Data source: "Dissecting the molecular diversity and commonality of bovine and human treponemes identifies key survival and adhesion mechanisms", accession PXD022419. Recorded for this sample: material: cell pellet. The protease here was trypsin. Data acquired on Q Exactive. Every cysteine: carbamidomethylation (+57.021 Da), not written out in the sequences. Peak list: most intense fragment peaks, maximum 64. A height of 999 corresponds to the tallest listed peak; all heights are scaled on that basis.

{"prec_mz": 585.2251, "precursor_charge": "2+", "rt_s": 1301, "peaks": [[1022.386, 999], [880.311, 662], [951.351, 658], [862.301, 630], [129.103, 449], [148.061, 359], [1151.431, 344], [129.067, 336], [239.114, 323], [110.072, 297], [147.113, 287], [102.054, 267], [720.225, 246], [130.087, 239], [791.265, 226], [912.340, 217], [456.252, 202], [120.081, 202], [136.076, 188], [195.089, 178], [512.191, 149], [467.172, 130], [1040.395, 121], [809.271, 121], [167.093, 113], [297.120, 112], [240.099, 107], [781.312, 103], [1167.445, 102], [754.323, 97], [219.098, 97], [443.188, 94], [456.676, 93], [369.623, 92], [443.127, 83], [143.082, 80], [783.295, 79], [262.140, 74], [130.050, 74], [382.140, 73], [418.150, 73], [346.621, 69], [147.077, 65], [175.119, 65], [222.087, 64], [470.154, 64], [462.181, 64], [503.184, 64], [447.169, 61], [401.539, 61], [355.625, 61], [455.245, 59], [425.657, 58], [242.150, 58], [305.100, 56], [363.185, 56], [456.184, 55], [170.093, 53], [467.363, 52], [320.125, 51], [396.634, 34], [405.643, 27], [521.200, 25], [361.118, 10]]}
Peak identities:
148.061	y1 +E
219.098	y2 +A
912.340	y10
1040.395	y11 +Q
809.271	b8
880.311	b9 +A
951.351	b10 +A
1022.386	b11 +A
130.050	y1-H2O
240.099	b2-H2O
297.120	b3-H2O
720.225	b7-H2O
791.265	b8-H2O
862.301	b9-H2O
102.054	a1
143.082	internal AA
Match: EQGGQAEAAAAE plus a calcium ion in place of two protons (+37.947 Da), site not determined (fairly high)
From protein: Flagellar filament outer layer protein (flaA, A0A0B7GZY3)
Precursor neutral mass: 1168.436 Da